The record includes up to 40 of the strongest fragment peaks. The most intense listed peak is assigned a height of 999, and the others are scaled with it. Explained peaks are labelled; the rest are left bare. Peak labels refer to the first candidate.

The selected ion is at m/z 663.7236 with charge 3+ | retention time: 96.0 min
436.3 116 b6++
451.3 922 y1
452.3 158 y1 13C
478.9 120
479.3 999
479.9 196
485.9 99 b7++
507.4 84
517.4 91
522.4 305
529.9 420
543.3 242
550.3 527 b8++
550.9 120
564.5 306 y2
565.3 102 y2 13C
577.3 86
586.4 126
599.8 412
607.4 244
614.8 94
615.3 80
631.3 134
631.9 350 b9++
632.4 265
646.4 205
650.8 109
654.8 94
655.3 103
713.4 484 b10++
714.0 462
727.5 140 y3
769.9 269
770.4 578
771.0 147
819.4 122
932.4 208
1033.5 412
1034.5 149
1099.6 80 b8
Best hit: (+304.21)-EVPAAVVEYYLK(+304.21)
Certainty: probable
Modifications: a TMTpro tag on the N-terminus and a TMTpro tag on K12
Molecular formula: C82[13C]14H151N15[15N]4O25
Backbone bonds with an ion: 6 of 11
Protein match: Phenylalanine--tRNA ligase beta subunit (pheT, A0A291Q3X9)
Protein's organism: Streptomyces formicae
Measured neutral mass: 1988.149 Da
Residues the ladder does not order: E1-V6

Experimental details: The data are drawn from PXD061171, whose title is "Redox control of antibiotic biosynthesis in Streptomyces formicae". The sample comes from Streptomyces formicae. The sample: material: whole-cell biomass; medium: SFM agar; time: 5 days growth. Protein cleavage by trypsin. Mass spectrometer: Orbitrap Eclipse. Fragmentation method: CID. Fragment m/z values are accurate only to about 0.5.